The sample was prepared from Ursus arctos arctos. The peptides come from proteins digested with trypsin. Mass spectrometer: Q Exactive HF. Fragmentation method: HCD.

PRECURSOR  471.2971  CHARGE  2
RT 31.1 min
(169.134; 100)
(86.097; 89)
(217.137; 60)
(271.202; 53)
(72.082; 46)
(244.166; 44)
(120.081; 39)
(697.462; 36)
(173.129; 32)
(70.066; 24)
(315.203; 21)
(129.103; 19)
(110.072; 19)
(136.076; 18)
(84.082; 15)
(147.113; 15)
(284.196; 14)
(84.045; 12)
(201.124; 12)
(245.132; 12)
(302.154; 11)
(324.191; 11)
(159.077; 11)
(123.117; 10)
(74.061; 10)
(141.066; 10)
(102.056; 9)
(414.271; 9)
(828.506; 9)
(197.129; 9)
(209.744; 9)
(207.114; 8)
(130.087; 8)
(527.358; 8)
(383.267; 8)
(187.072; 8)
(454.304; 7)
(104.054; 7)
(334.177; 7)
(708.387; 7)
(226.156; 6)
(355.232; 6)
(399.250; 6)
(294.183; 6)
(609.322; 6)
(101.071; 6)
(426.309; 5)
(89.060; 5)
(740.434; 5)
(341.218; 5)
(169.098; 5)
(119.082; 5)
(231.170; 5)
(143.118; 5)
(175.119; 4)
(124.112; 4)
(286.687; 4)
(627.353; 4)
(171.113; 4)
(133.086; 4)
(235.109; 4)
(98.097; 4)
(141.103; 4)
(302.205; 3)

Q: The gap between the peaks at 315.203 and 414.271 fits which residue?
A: Spacing 99.068 -> valine (V), residue mass 99.068.

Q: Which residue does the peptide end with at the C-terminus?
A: The residue is lysine (K).

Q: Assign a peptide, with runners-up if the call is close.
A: LMGLLVAPK (99%)

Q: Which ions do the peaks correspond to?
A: imm(P) (70.066), imm(V) (72.082), imm(K-NH3) (84.082), imm(L/I) (86.097), imm(M) (104.054), y1-H2O (129.103), y1-NH3 (130.087), int. AP-CO (141.103), int. GL-CO (143.118), y1 (147.113), int. AP (169.098), int. GL (171.113), a2 (217.137), y2-H2O (226.156), y2 (244.166), b2 (245.132), int. GLL (284.196), b3 (302.154), y3 (315.203), int. GLLV (383.267), y4 (414.271), y5 (527.358), y7 (697.462), y8 (828.506)

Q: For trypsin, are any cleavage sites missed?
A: No missed sites.

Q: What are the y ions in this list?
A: y1, y2, y3, y4, y5, y7 and y8.

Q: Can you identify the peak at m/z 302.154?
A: mz=302.154; ion=b3; description=the first 3 residues (LMG), charge 1+